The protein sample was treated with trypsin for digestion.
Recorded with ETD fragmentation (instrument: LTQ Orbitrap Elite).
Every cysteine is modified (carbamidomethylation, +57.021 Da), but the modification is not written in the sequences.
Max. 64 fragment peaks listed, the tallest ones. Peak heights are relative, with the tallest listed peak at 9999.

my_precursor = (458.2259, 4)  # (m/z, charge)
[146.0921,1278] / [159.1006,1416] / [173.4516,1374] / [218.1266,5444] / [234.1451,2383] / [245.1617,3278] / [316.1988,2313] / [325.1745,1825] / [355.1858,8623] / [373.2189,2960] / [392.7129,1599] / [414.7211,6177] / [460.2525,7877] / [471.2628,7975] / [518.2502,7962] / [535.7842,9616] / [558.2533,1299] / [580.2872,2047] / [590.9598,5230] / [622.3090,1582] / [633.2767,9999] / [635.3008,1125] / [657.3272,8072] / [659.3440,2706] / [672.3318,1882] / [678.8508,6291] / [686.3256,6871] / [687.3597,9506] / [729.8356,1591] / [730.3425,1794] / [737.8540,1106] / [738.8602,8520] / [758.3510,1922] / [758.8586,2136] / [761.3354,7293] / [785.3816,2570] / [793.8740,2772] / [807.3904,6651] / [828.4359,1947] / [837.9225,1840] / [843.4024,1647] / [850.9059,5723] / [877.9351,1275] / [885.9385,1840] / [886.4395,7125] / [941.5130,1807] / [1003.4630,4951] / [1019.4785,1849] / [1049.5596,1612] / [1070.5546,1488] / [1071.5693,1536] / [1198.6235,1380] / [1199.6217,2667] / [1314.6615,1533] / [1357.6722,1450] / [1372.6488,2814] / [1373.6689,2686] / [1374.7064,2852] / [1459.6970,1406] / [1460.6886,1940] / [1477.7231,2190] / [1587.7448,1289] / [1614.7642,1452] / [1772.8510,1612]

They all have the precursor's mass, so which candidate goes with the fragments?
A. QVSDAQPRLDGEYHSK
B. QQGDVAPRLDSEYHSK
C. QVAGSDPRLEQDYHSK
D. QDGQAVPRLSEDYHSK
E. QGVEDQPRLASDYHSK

Select C (QVAGSDPRLEQDYHSK). In terms of matched c and z ions, the counts are 11 for A, 9 for B, 29 for C, 12 for D and 11 for E.

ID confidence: confident
Peak annotations:
146.0921 → c1
218.1266 → z2
234.1451 → y2
245.1617 → c2
316.1988 → c3
355.1858 → z3
373.2189 → c4
414.7211 → c8++
460.2525 → c5
471.2628 → c9++
518.2502 → z4
535.7842 → c10++
580.2872 → z9++
633.2767 → z5
657.3272 → c12++
672.3318 → c7
686.3256 → z11++
729.8356 → z12++
730.3425 → z12++ M+1
738.8602 → c13++
758.3510 → z13++
758.8586 → z13++ M+1
761.3354 → z6
793.8740 → z14++
807.3904 → c14++
828.4359 → c8
843.4024 → z15++
850.9059 → c15++
941.5130 → c9
1003.4630 → z8
1019.4785 → y8
1070.5546 → c10
1198.6235 → c11
1372.6488 → z11+H
1587.7448 → z14+H